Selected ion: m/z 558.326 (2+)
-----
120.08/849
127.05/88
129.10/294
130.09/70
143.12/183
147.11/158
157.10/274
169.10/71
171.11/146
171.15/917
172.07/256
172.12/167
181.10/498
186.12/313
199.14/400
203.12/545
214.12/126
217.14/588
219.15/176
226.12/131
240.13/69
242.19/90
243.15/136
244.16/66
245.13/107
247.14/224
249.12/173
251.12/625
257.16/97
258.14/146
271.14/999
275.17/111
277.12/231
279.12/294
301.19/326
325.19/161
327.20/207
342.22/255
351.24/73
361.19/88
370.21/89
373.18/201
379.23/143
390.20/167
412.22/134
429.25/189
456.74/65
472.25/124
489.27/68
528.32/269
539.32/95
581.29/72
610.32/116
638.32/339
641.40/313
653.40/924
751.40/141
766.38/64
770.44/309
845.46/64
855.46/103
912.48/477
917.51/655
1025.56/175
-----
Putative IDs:
1. VVFEIVQGPK - 0.99
PTMs: none | Theoretical neutral mass: 1114.6386 Da | Intensity explained: 33% | Cleavages seen: 8 of 9 | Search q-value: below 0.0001 | From protein: Cold shock-like protein CspA (cspE, Q1LJA9) | Position in protein: 48-57 | Protein's organism: Cupriavidus metallidurans | Stretches of unproven order: none
Annotation:
120.08 Imm-F
129.10 y(1)-H2O
130.09 y(1)-NH3
147.11 y(1)
171.15 a(2)
199.14 b(2)
244.16 y(2)
301.19 y(3)
390.20 int. FEI
412.22 y(4)-NH3
429.25 y(4)
489.27 int. VFEI
528.32 y(5)
641.40 y(6)
770.44 y(7)
855.46 b(8)-NH3
917.51 y(8)

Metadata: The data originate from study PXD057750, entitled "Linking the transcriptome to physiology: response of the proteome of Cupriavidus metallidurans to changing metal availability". Sample from Cupriavidus metallidurans CH34. Sample details: medium: Tris-buffered mineral salt medium with sodium gluconate. Proteolysis: trypsin. MS2 spectra: HCD, acquired on Orbitrap Exploris 480.